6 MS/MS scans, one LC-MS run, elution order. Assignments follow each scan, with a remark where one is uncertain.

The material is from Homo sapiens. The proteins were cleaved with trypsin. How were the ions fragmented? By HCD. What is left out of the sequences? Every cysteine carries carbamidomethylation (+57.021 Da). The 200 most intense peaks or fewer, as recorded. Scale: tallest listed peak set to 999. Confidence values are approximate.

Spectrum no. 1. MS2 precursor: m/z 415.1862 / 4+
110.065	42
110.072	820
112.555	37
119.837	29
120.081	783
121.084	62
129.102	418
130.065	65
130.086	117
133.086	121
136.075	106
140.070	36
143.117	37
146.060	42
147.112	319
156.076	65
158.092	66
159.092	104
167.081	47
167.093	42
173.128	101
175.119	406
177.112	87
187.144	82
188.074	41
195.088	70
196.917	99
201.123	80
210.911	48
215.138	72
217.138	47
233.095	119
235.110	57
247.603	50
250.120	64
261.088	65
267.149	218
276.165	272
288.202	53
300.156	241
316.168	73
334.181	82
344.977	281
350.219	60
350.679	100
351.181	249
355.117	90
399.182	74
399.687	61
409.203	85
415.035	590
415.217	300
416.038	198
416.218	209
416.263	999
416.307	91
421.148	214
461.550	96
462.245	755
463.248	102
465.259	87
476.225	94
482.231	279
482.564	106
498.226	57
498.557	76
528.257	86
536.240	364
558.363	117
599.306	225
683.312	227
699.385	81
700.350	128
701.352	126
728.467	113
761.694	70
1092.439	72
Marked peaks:
- immonium H, 110.072
- y1-NH3, 158.092
- immonium W, 159.092
- y1, 175.119
- a2, 233.095
- b2, 261.088
- y2, 276.165
- y4++, 300.156
- y5++, 350.679
- y9+++, 409.203
- y3, 462.245
- y3 isotope, 463.248
- y4, 599.306
- y5, 700.350
Peptide call: MEDGHQM(ox)LTHWTR (fairly high, 90%); alternatively M(ox)EDGHQMLTHWTR (very low, 10%)
Backbone bonds with an ion: 7 of 12

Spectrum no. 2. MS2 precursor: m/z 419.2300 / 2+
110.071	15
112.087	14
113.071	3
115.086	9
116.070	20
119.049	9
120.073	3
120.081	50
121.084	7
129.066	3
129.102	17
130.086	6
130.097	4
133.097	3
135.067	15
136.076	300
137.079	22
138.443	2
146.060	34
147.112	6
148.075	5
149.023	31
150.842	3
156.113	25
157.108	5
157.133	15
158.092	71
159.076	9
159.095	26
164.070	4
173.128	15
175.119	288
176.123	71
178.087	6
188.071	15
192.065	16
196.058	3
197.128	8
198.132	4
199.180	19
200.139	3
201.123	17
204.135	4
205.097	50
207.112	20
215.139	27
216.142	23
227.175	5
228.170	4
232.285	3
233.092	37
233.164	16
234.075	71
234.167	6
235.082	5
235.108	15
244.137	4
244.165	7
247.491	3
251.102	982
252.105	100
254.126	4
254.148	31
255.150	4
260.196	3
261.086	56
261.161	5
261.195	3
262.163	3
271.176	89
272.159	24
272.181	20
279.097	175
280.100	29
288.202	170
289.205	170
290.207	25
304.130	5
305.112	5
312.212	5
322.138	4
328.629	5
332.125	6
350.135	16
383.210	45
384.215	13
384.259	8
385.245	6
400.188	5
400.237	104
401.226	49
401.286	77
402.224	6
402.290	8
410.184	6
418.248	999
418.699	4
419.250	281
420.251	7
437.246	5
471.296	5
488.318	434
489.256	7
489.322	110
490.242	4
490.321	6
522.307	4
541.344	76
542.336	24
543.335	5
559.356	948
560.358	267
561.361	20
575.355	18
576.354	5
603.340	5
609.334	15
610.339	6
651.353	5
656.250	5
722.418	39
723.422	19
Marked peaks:
- immonium R-NH3, 112.087
- immonium Y, 136.076
- immonium Y isotope, 137.079
- y1-H2O, 157.108
- y1-NH3, 158.092
- int. AS, 159.076
- int. SI-CO, 173.128
- y1, 175.119
- y1 isotope, 176.123
- int. II-CO, 199.180
- int. SI, 201.123
- int. YA-CO, 207.112
- int. II, 227.175
- int. YA, 235.108
- a2, 251.102
- a2 isotope, 252.105
- int. ASI-H2O, 254.148
- int. ASI-H2O isotope, 255.150
- b2-H2O, 261.086
- y2-NH3, 271.176
- int. ASI, 272.159
- y2-NH3 isotope, 272.181
- b2, 279.097
- b2 isotope, 280.100
- y2, 288.202
- a3, 322.138
- b3-H2O, 332.125
- b3, 350.135
- y3-NH3, 384.259
- int. ASII, 385.245
- y3, 401.286
- y3 isotope, 402.290
- y4-NH3, 471.296
- y4, 488.318
- y4 isotope, 489.322
- y4 2nd isotope, 490.321
- y5-H2O, 541.344
- y5, 559.356
- y5 isotope, 560.358
- y5 2nd isotope, 561.361
- y6, 722.418
- y6 isotope, 723.422
Peptide call: N(deam)YASIIR (medium, 80%); alternatively N(deam)YASLIR (very low, 10%)

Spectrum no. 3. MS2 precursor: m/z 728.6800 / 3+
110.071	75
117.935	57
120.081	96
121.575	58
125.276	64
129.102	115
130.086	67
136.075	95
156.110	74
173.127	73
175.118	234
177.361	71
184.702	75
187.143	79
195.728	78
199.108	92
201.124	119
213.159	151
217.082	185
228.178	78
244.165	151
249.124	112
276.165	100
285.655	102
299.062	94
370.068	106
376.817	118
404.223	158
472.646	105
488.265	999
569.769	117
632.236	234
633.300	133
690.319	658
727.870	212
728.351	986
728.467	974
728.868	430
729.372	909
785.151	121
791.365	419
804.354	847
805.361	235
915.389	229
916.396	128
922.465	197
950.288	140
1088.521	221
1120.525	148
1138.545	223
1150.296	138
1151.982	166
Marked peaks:
- immonium H, 110.071
- int. SI-CO, 173.127
- y1, 175.118
- int. SI, 201.124
- a2, 217.082
- y2, 276.165
- y3, 404.223
- b10++, 569.769
- y5, 633.300
- y6, 690.319
- precursor+++, 728.351
- b7-H2O, 791.365
- y7, 804.354
- y7 isotope, 805.361
- y8-NH3, 915.389
- y8-NH3 isotope, 916.396
- b8, 922.465
- b10-H2O, 1120.525
- b10, 1138.545
Peptide call: EDVQHSIITDLQNGNDQTR picked at isotope +1 (fairly high, 85%)
Backbone bonds with an ion: 8 of 18

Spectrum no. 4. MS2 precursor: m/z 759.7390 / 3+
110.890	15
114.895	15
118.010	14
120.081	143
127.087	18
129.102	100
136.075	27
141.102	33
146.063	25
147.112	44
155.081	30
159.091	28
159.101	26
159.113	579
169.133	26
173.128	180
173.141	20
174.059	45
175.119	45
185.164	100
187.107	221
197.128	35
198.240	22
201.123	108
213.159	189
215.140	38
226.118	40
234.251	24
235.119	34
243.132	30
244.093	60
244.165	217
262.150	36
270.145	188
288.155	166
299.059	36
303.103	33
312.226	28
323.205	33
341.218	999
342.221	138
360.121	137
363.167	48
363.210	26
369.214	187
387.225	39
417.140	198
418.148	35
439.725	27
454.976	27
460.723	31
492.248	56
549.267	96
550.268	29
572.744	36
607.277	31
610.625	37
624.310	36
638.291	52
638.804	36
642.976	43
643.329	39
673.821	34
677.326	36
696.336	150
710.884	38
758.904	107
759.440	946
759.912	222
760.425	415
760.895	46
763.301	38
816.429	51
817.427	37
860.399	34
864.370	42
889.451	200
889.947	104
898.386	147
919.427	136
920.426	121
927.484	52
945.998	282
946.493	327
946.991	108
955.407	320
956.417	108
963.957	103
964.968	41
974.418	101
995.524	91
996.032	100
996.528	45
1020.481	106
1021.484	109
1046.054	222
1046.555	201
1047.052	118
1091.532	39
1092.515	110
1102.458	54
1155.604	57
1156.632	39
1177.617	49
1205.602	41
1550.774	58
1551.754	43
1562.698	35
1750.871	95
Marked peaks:
- y1-H2O, 129.102
- y1, 147.112
- a2, 159.113
- int. VP-CO, 169.133
- int. VT-CO, 173.128
- int. VI-CO, 185.164
- b2, 187.107
- int. VP, 197.128
- int. VT, 201.123
- int. VI, 213.159
- int. PH, 235.119
- int. QD, 244.093
- y2, 244.165
- b3-H2O, 270.145
- b3, 288.155
- y3-H2O, 323.205
- y3, 341.218
- y3 isotope, 342.221
- int. PHK, 363.210
- b4-H2O, 369.214
- b4, 387.225
- y12++, 710.884
- y15++, 889.451
- y15++ isotope, 889.947
- y16++, 945.998
- y16++ isotope, 946.493
- y16++ 2nd isotope, 946.991
- y17++, 995.524
- y17++ isotope, 996.032
- y17++ 2nd isotope, 996.528
- y18++, 1046.054
- y18++ isotope, 1046.555
- y18++ 2nd isotope, 1047.052
- y10, 1155.604
Peptide call: SVTVIMEPHKEVLQDMVPPK (high, 99%)
Backbone bonds with an ion: 9 of 19

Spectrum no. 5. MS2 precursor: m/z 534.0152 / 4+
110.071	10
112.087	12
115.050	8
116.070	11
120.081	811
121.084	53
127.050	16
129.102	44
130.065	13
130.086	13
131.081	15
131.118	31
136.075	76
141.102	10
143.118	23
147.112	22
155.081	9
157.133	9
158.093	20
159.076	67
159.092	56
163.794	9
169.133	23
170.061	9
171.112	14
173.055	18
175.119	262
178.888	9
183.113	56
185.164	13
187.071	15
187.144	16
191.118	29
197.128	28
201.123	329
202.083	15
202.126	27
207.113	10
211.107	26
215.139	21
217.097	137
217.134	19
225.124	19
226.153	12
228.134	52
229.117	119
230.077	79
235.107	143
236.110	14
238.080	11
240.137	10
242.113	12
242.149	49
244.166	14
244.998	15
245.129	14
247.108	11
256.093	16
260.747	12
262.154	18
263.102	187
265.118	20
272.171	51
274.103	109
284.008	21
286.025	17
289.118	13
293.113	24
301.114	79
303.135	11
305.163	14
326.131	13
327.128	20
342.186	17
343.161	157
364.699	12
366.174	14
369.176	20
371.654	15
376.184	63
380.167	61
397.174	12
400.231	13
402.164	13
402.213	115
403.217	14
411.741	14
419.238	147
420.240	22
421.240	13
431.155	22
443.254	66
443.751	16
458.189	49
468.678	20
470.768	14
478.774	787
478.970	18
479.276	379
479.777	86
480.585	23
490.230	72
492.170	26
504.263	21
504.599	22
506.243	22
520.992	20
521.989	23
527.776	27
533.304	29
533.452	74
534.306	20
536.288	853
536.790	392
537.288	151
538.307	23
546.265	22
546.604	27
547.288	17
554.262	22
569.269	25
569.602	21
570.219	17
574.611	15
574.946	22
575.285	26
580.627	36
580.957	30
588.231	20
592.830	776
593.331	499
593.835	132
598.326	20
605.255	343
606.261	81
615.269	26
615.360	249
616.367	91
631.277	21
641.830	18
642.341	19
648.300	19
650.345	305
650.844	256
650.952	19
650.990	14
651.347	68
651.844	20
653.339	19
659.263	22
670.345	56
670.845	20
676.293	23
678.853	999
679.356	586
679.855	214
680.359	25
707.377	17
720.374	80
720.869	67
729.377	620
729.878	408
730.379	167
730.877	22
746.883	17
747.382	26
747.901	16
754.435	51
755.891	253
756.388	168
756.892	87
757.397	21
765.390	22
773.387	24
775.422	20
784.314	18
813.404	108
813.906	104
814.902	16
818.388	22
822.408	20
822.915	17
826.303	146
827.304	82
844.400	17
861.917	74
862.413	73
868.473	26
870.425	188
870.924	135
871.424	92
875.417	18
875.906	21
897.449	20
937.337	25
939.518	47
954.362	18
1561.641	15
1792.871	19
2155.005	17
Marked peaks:
- immonium R-NH3, 112.087
- immonium F, 120.081
- immonium F isotope, 121.084
- int. TG-CO, 131.081
- y1-NH3, 158.093
- int. TG, 159.076
- int. PV-CO, 169.133
- int. GD, 173.055
- y1, 175.119
- int. DA, 187.071
- int. PV, 197.128
- int. DI-CO, 201.123
- int. ND-CO, 202.083
- int. DI-CO isotope, 202.126
- int. PF-CO, 217.134
- int. IN, 228.134
- int. DI, 229.117
- int. ND, 230.077
- a2, 235.107
- a2 isotope, 236.110
- int. PF, 245.129
- int. TGD-H2O, 256.093
- b2, 263.102
- int. TGD, 274.103
- int. NDA, 301.114
- y2-NH3, 305.163
- int. ANR, 342.186
- int. DIN, 343.161
- b3, 376.184
- int. NDAT, 402.164
- y3-NH3, 402.213
- y3-NH3 isotope, 403.217
- y3, 419.238
- y3 isotope, 420.240
- y3 2nd isotope, 421.240
- y7++, 443.254
- int. DIND, 458.189
- y8++, 478.774
- y8++ isotope, 479.276
- y8++ 2nd isotope, 479.777
- b4, 490.230
- y9-NH3++, 527.776
- y9++, 536.288
- y9++ isotope, 536.790
- y9++ 2nd isotope, 537.288
- b5-NH3, 588.231
- y10++, 592.830
- y10++ isotope, 593.331
- y10++ 2nd isotope, 593.835
- b5, 605.255
- b5 isotope, 606.261
- y5, 615.360
- y5 isotope, 616.367
- y11-NH3++, 641.830
- a6, 648.300
- y11++, 650.345
- y11++ isotope, 650.844
- y11++ 2nd isotope, 651.347
- y11++ 3rd isotope, 651.844
- b6-NH3, 659.263
- y12-NH3++, 670.345
- y12-NH3++ isotope, 670.845
- b6, 676.293
- y12++, 678.853
- y12++ isotope, 679.356
- y12++ 2nd isotope, 679.855
- y12++ 3rd isotope, 680.359
- y13-H2O++, 720.374
- y13++, 729.377
- y13++ isotope, 729.878
- y13++ 2nd isotope, 730.379
- y13++ 3rd isotope, 730.877
- y6-NH3, 754.435
- y14-H2O++, 755.891
- y14-H2O++ isotope, 756.388
- y14-H2O++ 2nd isotope, 756.892
- y14-H2O++ 3rd isotope, 757.397
- y15-H2O++, 813.404
- y15-H2O++ isotope, 813.906
- y15++, 822.408
- y15++ isotope, 822.915
- y7-NH3, 868.473
- y16-H2O++, 870.425
- y16-H2O++ isotope, 870.924
- y16-H2O++ 2nd isotope, 871.424
- y8-NH3, 939.518
Peptide call: FDINDATGDLDANRPVPFR (high, 99%)
Backbone bonds with an ion: 14 of 18

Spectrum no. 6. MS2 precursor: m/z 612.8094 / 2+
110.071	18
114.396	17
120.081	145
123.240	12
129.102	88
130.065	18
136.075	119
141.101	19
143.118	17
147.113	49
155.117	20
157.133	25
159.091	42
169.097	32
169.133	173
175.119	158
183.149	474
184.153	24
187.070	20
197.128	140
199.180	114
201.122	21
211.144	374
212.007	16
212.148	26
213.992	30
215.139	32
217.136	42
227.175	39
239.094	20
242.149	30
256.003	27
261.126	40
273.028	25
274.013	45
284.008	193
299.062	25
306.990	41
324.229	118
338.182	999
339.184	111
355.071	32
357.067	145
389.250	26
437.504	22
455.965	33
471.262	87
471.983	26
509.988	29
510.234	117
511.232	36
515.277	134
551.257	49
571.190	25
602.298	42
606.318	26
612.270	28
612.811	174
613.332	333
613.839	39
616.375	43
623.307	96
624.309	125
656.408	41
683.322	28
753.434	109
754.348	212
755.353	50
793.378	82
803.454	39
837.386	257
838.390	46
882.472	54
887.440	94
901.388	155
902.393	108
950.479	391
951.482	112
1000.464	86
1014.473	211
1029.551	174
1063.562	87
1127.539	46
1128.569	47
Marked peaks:
- immonium Y, 136.075
- y1, 175.119
- a2, 183.149
- a2 isotope, 184.153
- int. LL-CO, 199.180
- b2, 211.144
- b2 isotope, 212.148
- int. LL, 227.175
- int. LM(ox), 261.126
- b3, 324.229
- y2, 338.182
- y2 isotope, 339.184
- b4, 471.262
- y4, 510.234
- b5, 602.298
- precursor++, 612.811
- y5, 623.307
- y6, 754.348
- y6 isotope, 755.353
- y7-CH4SO, 837.386
- y7-CH4SO isotope, 838.390
- b8, 887.440
- y7, 901.388
- y7 isotope, 902.393
- y8-CH4SO, 950.479
- y8-CH4SO isotope, 951.482
- y8, 1014.473
- y9-CH4SO, 1063.562
- y9, 1127.539
Peptide call: PLLM(ox)MLGDYR (high, 99%)
Backbone bonds with an ion: 8 of 9